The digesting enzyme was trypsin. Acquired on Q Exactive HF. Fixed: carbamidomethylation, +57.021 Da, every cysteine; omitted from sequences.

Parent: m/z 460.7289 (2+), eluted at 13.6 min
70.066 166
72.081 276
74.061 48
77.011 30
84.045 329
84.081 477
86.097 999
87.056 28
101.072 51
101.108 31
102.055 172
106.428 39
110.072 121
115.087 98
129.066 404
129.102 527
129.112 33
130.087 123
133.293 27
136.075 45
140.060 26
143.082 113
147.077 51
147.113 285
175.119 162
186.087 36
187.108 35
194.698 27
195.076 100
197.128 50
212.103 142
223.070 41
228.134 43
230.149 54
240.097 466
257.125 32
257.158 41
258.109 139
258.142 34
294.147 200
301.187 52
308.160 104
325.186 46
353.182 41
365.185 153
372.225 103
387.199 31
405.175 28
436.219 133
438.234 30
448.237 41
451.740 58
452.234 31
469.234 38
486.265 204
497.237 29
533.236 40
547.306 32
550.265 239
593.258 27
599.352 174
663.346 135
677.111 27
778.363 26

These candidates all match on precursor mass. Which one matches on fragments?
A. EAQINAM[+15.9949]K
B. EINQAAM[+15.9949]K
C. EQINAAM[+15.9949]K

The answer is C, EQINAAM[+15.9949]K.

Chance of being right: 99%
Marked peaks: 84.045 (imm(E-H2O)); 84.081 (imm(K-NH3)); 86.097 (imm(L/I)); 87.056 (imm(N)); 101.072 (imm(Q)); 101.108 (imm(K)); 102.055 (a1); 129.102 (y1-H2O); 130.087 (y1-NH3); 147.113 (y1); 230.149 (y2-CH4SO); 240.097 (b2-H2O); 257.125 (int(NAA)); 258.109 (b2); 294.147 (y2); 301.187 (y3-CH4SO); 353.182 (b3-H2O); 365.185 (y3); 372.225 (y4-CH4SO); 436.219 (y4); 486.265 (y5-CH4SO); 533.236 (y5-NH3); 550.265 (y5); 599.352 (y6-CH4SO); 663.346 (y6)